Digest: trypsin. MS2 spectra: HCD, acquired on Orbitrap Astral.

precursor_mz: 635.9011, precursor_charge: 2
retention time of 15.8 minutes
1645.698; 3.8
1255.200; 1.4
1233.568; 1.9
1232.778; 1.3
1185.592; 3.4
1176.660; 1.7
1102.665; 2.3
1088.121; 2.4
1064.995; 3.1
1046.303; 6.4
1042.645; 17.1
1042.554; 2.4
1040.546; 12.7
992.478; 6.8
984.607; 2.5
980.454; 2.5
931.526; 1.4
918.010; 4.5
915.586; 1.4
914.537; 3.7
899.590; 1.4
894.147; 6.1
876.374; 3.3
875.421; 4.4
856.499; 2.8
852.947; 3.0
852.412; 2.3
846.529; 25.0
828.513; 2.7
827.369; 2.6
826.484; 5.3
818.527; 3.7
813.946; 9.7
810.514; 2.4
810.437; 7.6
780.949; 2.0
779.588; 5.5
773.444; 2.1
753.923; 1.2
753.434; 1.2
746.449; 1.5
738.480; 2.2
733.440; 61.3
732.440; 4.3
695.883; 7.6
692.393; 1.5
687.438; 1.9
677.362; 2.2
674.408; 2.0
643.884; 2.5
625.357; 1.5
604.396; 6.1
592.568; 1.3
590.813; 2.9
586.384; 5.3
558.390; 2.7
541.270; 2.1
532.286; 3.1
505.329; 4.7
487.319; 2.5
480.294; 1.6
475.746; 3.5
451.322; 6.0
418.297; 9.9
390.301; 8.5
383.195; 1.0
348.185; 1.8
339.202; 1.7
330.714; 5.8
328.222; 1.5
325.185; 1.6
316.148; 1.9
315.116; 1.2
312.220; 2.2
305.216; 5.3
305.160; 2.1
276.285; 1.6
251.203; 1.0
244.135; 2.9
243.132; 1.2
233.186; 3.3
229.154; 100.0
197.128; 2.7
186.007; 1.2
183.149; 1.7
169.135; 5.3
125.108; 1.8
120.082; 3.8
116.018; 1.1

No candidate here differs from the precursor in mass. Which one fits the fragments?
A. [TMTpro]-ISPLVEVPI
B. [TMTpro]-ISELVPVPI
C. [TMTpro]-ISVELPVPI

Candidate C.

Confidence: 99%
Peaks accounted for: internal PV at 197.128; y_2 at 229.154; internal EL at 243.132; whole tag at 305.216; internal SVE at 316.148; y_3 at 328.222; a_1 at 390.301; b_1 at 418.297; b_2-H2O at 487.319; b_2 at 505.329; b_3-H2O at 586.384; b_3 at 604.396; b_4 at 733.440; a_5 at 818.527; b_5-H2O at 828.513; b_5 at 846.529; b_7 at 1042.645